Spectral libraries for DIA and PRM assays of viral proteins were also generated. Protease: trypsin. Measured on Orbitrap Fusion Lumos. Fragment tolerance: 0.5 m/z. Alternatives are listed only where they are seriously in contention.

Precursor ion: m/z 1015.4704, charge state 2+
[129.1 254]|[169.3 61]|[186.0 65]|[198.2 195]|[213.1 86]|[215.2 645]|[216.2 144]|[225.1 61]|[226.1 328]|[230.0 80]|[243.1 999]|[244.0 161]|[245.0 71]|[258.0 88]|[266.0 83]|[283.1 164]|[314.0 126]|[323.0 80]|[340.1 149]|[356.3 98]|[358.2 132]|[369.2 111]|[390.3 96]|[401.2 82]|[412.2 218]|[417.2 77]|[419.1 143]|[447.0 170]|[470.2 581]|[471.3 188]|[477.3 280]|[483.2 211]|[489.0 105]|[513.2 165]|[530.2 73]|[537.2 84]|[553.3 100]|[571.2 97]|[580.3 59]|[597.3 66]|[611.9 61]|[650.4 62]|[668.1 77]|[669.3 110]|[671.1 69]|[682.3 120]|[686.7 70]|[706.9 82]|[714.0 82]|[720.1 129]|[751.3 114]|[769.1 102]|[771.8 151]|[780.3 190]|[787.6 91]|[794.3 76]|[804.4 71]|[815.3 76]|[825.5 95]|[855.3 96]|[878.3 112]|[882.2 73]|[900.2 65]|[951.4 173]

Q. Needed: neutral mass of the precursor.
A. 2028.926 Da, which is the difference m/z − 1.00728 multiplied by 2.

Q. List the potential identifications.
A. IELDPQGEAAQSANESKNE (0.99)

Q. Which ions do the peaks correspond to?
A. 215.2 a2 | 225.1 b2-H2O | 243.1 b2 | 356.3 b3 | 390.3 y3 | 477.3 y4 | 530.2 y10-H2O 2+ | 720.1 y6 | 878.3 y8

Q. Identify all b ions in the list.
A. b2 and b3.

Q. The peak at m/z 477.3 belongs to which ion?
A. m/z 477.3 is identified as y4, representing the last 4 residues (SKNE), charge 1+.